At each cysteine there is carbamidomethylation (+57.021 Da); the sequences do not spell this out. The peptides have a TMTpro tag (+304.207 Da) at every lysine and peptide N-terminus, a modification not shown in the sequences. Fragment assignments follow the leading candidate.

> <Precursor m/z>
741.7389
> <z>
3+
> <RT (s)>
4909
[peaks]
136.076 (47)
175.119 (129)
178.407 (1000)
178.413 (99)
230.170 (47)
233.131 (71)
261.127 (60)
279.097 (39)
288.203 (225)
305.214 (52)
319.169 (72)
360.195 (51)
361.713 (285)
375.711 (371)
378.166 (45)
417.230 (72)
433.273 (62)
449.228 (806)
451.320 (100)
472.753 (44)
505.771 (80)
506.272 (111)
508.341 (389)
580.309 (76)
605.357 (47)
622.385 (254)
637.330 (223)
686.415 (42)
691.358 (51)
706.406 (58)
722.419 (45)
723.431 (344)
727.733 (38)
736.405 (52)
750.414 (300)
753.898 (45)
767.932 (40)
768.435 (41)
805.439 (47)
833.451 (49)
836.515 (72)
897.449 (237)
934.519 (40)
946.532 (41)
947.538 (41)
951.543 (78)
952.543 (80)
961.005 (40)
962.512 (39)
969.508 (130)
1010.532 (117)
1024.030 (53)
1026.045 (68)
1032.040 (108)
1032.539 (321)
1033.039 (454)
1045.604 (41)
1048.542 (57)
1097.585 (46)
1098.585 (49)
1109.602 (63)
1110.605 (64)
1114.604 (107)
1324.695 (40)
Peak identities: 451.320 y1 +K; 508.341 y2 +G; 622.385 y3 +N; 723.431 y4 +T; 836.515 y5 +I; 951.543 y6 +D; 1114.604 y7 +Y; 433.273 b2 +GA; 580.309 b3 +M(ox); 637.330 b4 +G; 750.414 b5 +I; 897.449 b6 +M(ox); 1010.532 b7 +L; 1109.602 b8 +V; 605.357 y3-NH3; 706.406 y4-NH3; 934.519 y6-NH3; 1097.585 y7-NH3; 686.415 b5-CH4SO; 833.451 b6-CH4SO; 946.532 b7-CH4SO; 1045.604 b8-CH4SO; 722.419 a5; 360.195 internal M(ox)LV; 378.166 internal VYD; 136.076 imm(Y); 305.214 cleaved tag; 947.538 b7-CH4SO isotope; 952.543 y6 isotope; 1098.585 y7-NH3 isotope; 1110.605 b8 isotope
Call: GAM(ox)GIM(ox)LVYDITNGK [99%]
Formula: C85[13C]14H165N19[15N]4O29S2; Calculated monoisotopic mass: 2222.1936 Da; Bond coverage: 13 of 14; Protein match: Ras-related protein Rab-10 (RAB10, P61026); Location: 81-95; Observed mass: 2222.195 Da; Residues whose order the peaks leave open: G1-A2

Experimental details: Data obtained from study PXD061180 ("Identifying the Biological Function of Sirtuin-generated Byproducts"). This one is from Homo sapiens. Sample details: strain: HCT116; material: cell lysate; extract: soluble fraction after 48-58 °C heat gradient; multiplexed treatments: water control, O-acetyl-ADP-ribose, ADP-ribose, nicotinamide, NAD, AMP (1 mM each). The proteins had been digested by trypsin. Fragmentation by HCD; spectra measured on Orbitrap Fusion Lumos.